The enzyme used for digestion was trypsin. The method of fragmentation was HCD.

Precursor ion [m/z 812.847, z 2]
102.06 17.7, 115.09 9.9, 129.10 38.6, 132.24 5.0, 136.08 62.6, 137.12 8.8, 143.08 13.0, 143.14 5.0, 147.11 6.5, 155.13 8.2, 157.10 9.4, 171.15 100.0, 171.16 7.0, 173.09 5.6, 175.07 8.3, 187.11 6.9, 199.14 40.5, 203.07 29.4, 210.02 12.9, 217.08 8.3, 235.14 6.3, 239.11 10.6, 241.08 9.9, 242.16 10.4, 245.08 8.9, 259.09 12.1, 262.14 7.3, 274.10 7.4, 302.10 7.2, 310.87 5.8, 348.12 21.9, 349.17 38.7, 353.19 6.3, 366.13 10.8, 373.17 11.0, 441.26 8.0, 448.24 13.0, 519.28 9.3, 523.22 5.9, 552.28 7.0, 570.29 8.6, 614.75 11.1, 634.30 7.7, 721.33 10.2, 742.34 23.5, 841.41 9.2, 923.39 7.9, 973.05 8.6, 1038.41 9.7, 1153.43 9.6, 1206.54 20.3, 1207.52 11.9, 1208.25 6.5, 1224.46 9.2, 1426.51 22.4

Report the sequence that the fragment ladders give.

The precursor's neutral mass is 1623.679 Da, given m/z 812.847 and charge 2+.

Take water plus a proton (19.018) as the start and read the y series from the C-terminus:
y1 147.11: +128.09 = K
y2 262.14: +115.03 = D
y3 349.17: +87.03 = S
y4 448.24: +99.07 = V
y5 519.28: +71.04 = A
y6 634.30: +115.02 = D
y7 721.33: +87.03 = S
y9 923.39: +202.06 = a gap that may be A + M, or D + S (this step gives no order)
y10 1038.41: +115.02 = D
y11 1153.43: +115.02 = D
y12 1224.46: +71.03 = A
y14 1426.51: +202.05 = a gap that may be D + S (this step gives no order)
The gap from the last y ion to the whole peptide (MH+) is 198.18, which corresponds to an unresolved gap

From these steps alone: <gap 198.18><gap 202.05>ADD<gap 202.06>SDAVSDK.

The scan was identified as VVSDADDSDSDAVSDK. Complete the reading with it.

The gap of 198.18 is VV, calculated 198.137.
The gap of 202.05 is SD, calculated 202.059.
The gap of 202.06 is SD, calculated 202.059.
Total: 1623.675 Da calculated, 1623.679 Da from the precursor.

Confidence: 99%
Annotation: y1-H2O 129.10; y1 147.11; a2 171.15; b2 199.14; y2 262.14; internal SDA 274.10; y3 349.17; y4 448.24; y5 519.28; y6 634.30; y7 721.33; y9 923.39; y10 1038.41; y11 1153.43; y12 1224.46; y14 1426.51